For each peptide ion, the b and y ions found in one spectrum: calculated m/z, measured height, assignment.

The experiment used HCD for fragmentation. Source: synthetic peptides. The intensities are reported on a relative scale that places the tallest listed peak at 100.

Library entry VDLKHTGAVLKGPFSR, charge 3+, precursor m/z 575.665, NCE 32
[
#1 563.294 100 [y(5)]
#2 635.357 44 [y(12)(2+)]
#3 691.389 42 [y(6)]
#4 506.272 23 [y(4)]
#5 804.473 20 [y(7)]
#6 566.827 18 [y(11)(2+)]
#7 346.198 15 [y(6)(2+)]
#8 175.119 12 [y(1)]
#9 461.261 12 [b(9)(2+)]
#10 921.515 12 [b(9)]
#11 215.103 11 [b(2)]
#12 699.404 11 [y(13)(2+)]
#13 822.447 11 [b(8)]
#14 411.727 10 [b(8)(2+)]
#15 1034.599 9 [b(10)]
#16 402.740 8 [y(7)(2+)]
#17 1031.600 7 [y(10)]
#18 755.946 6 [y(14)(2+)]
#19 813.460 6 [y(15)(2+)]
#20 517.803 5 [b(10)(2+)]
#21 581.851 4 [b(11)(2+)]
#22 610.362 4 [b(12)(2+)]
#23 1132.647 4 [y(11)]
#24 253.640 3 [y(4)(2+)]
#25 282.150 3 [y(5)(2+)]
#26 328.187 3 [b(3)]
#27 409.219 3 [y(3)]
#28 516.303 3 [y(10)(2+)]
#29 262.151 2 [y(2)]
#30 376.208 2 [b(7)(2+)]
#31 452.274 2 [y(8)(2+)]
#32 593.341 2 [b(5)]
#33 694.388 2 [b(6)]
#34 751.410 2 [b(7)]
#35 456.282 1 [b(4)]
]

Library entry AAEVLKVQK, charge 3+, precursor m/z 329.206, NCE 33
[
#1 374.240 100 [y(3)]
#2 615.419 95 [y(5)]
#3 502.335 90 [y(4)]
#4 275.171 62 [y(2)]
#5 147.113 58 [y(1)]
#6 143.081 49 [b(2)]
#7 714.487 36 [y(6)]
#8 356.224 17 [b(7)(2+)]
#9 272.124 12 [b(3)]
#10 357.747 12 [y(6)(2+)]
#11 308.213 10 [y(5)(2+)]
#12 138.089 6 [y(2)(2+)]
#13 251.671 4 [y(4)(2+)]
#14 843.530 4 [y(7)]
#15 457.787 2 [y(8)(2+)]
]

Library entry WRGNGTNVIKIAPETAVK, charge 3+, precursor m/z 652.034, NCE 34
[
#1 786.364 100 [b(7)]
#2 885.433 87 [b(8)]
#3 147.113 80 [y(1)]
#4 644.361 80 [y(6)]
#5 998.517 72 [b(9)]
#6 715.398 64 [y(7)]
#7 828.483 56 [y(8)]
#8 956.578 43 [y(9)]
#9 620.352 23 [b(11)(2+)]
#10 418.266 21 [y(4)]
#11 246.181 20 [y(2)]
#12 655.870 17 [b(12)(2+)]
#13 393.686 16 [b(7)(2+)]
#14 443.220 15 [b(8)(2+)]
#15 672.321 14 [b(6)]
#16 819.442 13 [b(15)(2+)]
#17 1069.662 12 [y(10)]
#18 478.792 11 [y(9)(2+)]
#19 1126.612 11 [b(10)]
#20 317.218 10 [y(3)]
#21 1310.733 10 [b(12)]
#22 358.203 9 [y(7)(2+)]
#23 768.918 8 [b(14)(2+)]
#24 343.188 7 [b(2)]
#25 806.457 5 [y(16)(2+)]
#26 571.274 4 [b(5)]
]

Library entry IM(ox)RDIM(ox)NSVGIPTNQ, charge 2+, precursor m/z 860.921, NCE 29
[
#1 459.220 100 [y(4)]
#2 1262.623 48 [b(11)]
#3 261.119 20 [y(2)]
#4 1092.518 6 [b(9)]
#5 362.167 5 [y(3)]
#6 1149.539 5 [b(10)]
#7 147.076 4 [y(1)]
#8 575.273 3 [b(10)(2+)]
#9 497.228 2 [b(8)(2+)]
#10 572.304 2 [y(5)]
#11 1460.724 2 [b(13)]
#12 629.325 1 [y(6)]
#13 792.374 1 [b(6)]
#14 906.417 1 [b(7)]
#15 993.449 1 [b(8)]
]

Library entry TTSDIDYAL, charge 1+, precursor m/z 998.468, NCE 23
[
#1 867.373 100 [b(8)]
#2 796.336 86 [b(7)]
#3 633.273 61 [b(6)]
#4 518.246 33 [b(5)]
#5 405.162 27 [b(4)]
#6 481.229 4 [y(4)]
]

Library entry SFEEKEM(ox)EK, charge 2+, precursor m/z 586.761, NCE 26
[
#1 938.414 100 [y(7)]
#2 235.108 78 [b(2)]
#3 809.371 62 [y(6)]
#4 469.710 48 [y(7)(2+)]
#5 680.328 39 [y(5)]
#6 543.245 34 [y(8)(2+)]
#7 552.233 23 [y(4)]
#8 147.113 22 [y(1)]
#9 364.150 21 [b(3)]
#10 423.191 16 [y(3)]
#11 897.366 15 [b(7)]
#12 1026.408 14 [b(8)]
#13 750.330 7 [b(6)]
#14 405.189 6 [y(6)(2+)]
#15 493.193 5 [b(4)]
]

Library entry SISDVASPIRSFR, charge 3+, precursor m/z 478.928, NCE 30
[
#1 617.831 100 [y(11)(2+)]
#2 516.801 28 [y(9)(2+)]
#3 467.267 10 [y(8)(2+)]
#4 201.123 9 [b(2)]
#5 574.315 8 [y(10)(2+)]
#6 175.119 5 [y(1)]
#7 431.748 3 [y(7)(2+)]
#8 388.232 1 [y(6)(2+)]
#9 409.219 1 [y(3)]
]

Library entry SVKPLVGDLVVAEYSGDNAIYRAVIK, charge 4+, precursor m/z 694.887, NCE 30
[
#1 835.431 100 [y(15)(2+)]
#2 884.965 76 [y(16)(2+)]
#3 735.391 60 [y(13)(2+)]
#4 909.540 57 [b(9)]
#5 796.456 56 [b(8)]
#6 799.912 55 [y(14)(2+)]
#7 653.859 35 [y(12)(2+)]
#8 1008.609 32 [b(10)]
#9 610.343 24 [y(11)(2+)]
#10 260.197 18 [y(2)]
#11 455.274 18 [b(9)(2+)]
#12 147.113 15 [y(1)]
#13 398.732 13 [b(8)(2+)]
#14 934.499 13 [y(17)(2+)]
#15 504.808 9 [b(10)(2+)]
#16 624.408 9 [b(6)]
#17 1047.631 9 [y(9)]
#18 524.319 8 [y(9)(2+)]
#19 525.340 8 [b(5)]
#20 187.108 7 [b(2)]
#21 1306.711 7 [y(12)]
#22 862.551 6 [y(7)]
#23 586.404 4 [y(5)]
#24 1219.679 4 [y(11)]
#25 436.242 3 [y(12)(3+)]
#26 581.833 3 [y(10)(2+)]
#27 933.588 3 [y(8)]
#28 430.302 2 [y(4)]
#29 359.265 1 [y(3)]
#30 554.342 1 [b(11)(2+)]
]

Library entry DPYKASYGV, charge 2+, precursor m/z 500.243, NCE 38
[
#1 118.086 100 [y(1)]
#2 175.108 97 [y(2)]
#3 213.087 47 [b(2)]
#4 624.335 34 [y(6)]
#5 376.150 25 [b(3)]
#6 787.398 24 [y(7)]
#7 662.314 15 [b(6)]
#8 338.171 14 [y(3)]
#9 575.282 14 [b(5)]
#10 442.729 9 [y(8)(2+)]
#11 504.245 7 [b(4)]
#12 425.203 4 [y(4)]
#13 496.240 4 [y(5)]
#14 825.378 3 [b(7)]
#15 882.399 3 [b(8)]
#16 884.451 1 [y(8)]
]

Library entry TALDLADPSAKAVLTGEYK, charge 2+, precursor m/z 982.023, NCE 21
[
#1 1263.694 100 [y(12)]
#2 700.351 80 [b(7)]
#3 310.176 25 [y(2)]
#4 781.925 23 [y(15)(2+)]
#5 1378.721 23 [y(13)]
#6 401.203 19 [b(4)]
#7 585.324 17 [b(6)]
#8 514.287 16 [b(5)]
#9 632.351 16 [y(12)(2+)]
#10 710.372 16 [y(6)]
#11 1653.869 15 [b(17)]
#12 1449.758 14 [y(14)]
#13 895.980 13 [y(17)(2+)]
#14 597.288 11 [y(5)]
#15 839.438 11 [y(16)(2+)]
#16 827.438 9 [b(17)(2+)]
#17 955.473 8 [b(10)]
#18 725.383 7 [y(14)(2+)]
#19 1253.674 7 [b(13)]
#20 173.092 6 [b(2)]
#21 286.176 6 [b(3)]
#22 689.864 6 [y(13)(2+)]
#23 809.440 6 [y(7)]
#24 439.219 5 [y(3)]
#25 1366.758 5 [b(14)]
#26 880.477 4 [y(8)]
]

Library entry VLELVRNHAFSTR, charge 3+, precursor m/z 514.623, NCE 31
[
#1 665.355 100 [y(11)(2+)]
#2 721.897 43 [y(12)(2+)]
#3 600.833 26 [y(10)(2+)]
#4 213.160 11 [b(2)]
#5 544.291 11 [y(9)(2+)]
#6 510.267 10 [y(4)]
#7 581.304 7 [y(5)]
#8 175.119 4 [y(1)]
#9 481.283 4 [b(8)(2+)]
#10 494.757 4 [y(8)(2+)]
#11 342.202 3 [b(3)]
#12 363.199 3 [y(3)]
#13 516.801 2 [b(9)(2+)]
#14 824.499 2 [b(7)]
#15 832.406 1 [y(7)]
]

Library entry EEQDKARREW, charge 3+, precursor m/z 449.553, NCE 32
[
#1 544.783 100 [y(8)(2+)]
#2 423.241 78 [y(6)(2+)]
#3 480.754 62 [y(7)(2+)]
#4 609.305 37 [y(9)(2+)]
#5 571.781 34 [b(9)(2+)]
#6 359.193 17 [y(5)(2+)]
#7 507.260 17 [b(8)(2+)]
#8 490.241 6 [y(3)]
#9 205.097 3 [y(1)]
#10 323.675 2 [y(4)(2+)]
#11 259.092 1 [b(2)]
]

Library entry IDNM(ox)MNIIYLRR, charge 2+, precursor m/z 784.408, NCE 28
[
#1 670.352 100 [y(10)(2+)]
#2 175.119 16 [y(1)]
#3 1393.697 5 [b(11)]
#4 539.813 4 [y(8)(2+)]
#5 720.452 3 [y(5)]
#6 727.866 3 [y(11)(2+)]
#7 229.118 2 [b(2)]
#8 343.161 2 [b(3)]
#9 444.304 2 [y(3)]
#10 474.293 2 [y(7)(2+)]
#11 490.197 2 [b(4)]
#12 607.367 2 [y(4)]
]